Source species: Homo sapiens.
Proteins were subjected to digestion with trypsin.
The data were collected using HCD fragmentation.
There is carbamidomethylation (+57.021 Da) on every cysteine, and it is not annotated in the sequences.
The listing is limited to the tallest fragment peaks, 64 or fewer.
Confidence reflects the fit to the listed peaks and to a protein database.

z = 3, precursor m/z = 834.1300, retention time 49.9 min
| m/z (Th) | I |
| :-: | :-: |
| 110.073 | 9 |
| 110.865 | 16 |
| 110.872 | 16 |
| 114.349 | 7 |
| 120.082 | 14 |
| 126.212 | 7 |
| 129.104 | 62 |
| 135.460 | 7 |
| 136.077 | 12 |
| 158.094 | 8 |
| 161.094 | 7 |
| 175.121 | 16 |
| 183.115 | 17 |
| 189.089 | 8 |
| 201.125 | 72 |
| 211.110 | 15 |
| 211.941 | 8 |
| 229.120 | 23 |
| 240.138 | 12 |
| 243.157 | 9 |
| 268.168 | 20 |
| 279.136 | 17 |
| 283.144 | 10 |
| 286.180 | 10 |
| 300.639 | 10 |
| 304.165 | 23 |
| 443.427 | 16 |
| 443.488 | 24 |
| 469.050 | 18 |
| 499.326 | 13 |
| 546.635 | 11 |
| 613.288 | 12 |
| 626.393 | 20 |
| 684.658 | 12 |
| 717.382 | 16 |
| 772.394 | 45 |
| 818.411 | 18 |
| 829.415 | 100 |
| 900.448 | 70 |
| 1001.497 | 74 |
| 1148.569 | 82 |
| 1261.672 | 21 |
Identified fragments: y1 175.121, y2 304.165, y6 772.394, y7 829.415, y8 900.448, y9 1001.497, y10 1148.569, y11 1261.672, b2 229.120, y1-17 158.094, b2-18 211.110, a2 201.125, internal-GPL 268.168, imm. F 120.082
Sequence: EVVGKDLLKGSLLFTAGPLEEER, 0.90
Modifications: none | Elemental formula: C112H186N28O36 | Calculated monoisotopic mass: 2499.3585 Da | Cleavages seen: 9 of 22 | Source protein: Biliverdin reductase A (BLVRA, P53004) | Precursor neutral mass: 2499.368 Da